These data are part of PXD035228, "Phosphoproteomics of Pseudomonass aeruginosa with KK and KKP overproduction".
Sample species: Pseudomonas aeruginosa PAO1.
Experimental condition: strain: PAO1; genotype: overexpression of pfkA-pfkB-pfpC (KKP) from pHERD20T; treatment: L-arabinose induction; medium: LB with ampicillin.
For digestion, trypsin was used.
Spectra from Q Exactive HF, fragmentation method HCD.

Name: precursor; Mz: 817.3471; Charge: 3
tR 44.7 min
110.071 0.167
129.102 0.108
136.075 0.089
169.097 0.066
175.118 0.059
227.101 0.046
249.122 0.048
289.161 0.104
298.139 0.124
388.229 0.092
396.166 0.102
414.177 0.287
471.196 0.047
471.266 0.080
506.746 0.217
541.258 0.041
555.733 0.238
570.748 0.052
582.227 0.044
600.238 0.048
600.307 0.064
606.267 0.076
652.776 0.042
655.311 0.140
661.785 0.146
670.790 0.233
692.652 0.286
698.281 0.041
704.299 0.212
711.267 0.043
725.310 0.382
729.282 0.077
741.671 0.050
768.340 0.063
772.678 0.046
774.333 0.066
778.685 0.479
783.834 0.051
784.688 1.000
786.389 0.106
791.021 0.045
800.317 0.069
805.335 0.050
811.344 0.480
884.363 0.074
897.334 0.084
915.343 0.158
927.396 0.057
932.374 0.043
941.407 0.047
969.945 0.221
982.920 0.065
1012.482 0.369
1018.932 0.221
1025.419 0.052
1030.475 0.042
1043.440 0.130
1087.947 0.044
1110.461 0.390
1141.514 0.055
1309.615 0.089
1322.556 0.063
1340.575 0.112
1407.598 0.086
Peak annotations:
- y1, 175.12
- y2, 289.16
- y3, 388.23
- y5, 698.28
- y6, 884.36
- y8, 1110.46
- y8^2+, 555.73
- y11, 1407.60
- y11^2+, 704.30
- y12^2+, 768.34
- y17^2+, 1018.93
- y18^3+, 725.31
- y19^3+, 774.33
- b3, 414.18
- b4, 471.20
- b5, 600.24
- b6, 729.28
- b7, 800.32
- b8, 915.34
- b9, 1043.44
- b10^2+, 570.75
- b11^2+, 606.27
- b12, 1340.58
- b12^2+, 670.79
- b14^2+, 783.83
- b16^2+, 941.41
- y4-H3PO4, 471.27
- y5-H3PO4, 600.31
- y6-H3PO4, 786.39
- y8-H3PO4, 1012.48
- y8-H3PO4^2+, 506.75
- y9-H3PO4, 1141.51
- y11-H3PO4, 1309.62
- y11-H3PO4^2+, 655.31
- y17-H3PO4^2+, 969.95
- b3-H2O, 396.17
- b4-H2O^2+, 227.10
- b5-H2O, 582.23
- b6-H2O, 711.27
- b8-H2O, 897.33
- b9-H2O, 1025.42
- b12-H2O, 1322.56
- b12-H2O^2+, 661.79
- b17-H3PO4^2+, 982.92
- a2, 249.12
- precursor-H3PO4^3+, 784.69
- precursor-H2O^3+, 811.34
- int. PA, 169.10
- int. PAE, 298.14
- imm(H), 110.07
Possible identities:
- EFHGEEADKPAEPEWET(ph)VNR (secure)
Elemental formula: C103H149N28O40P | Explained intensity: 84% | Cleavages seen: 18 of 19 | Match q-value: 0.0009 | Observed mass: 2449.019 Da | Order taken from the database: P13-E14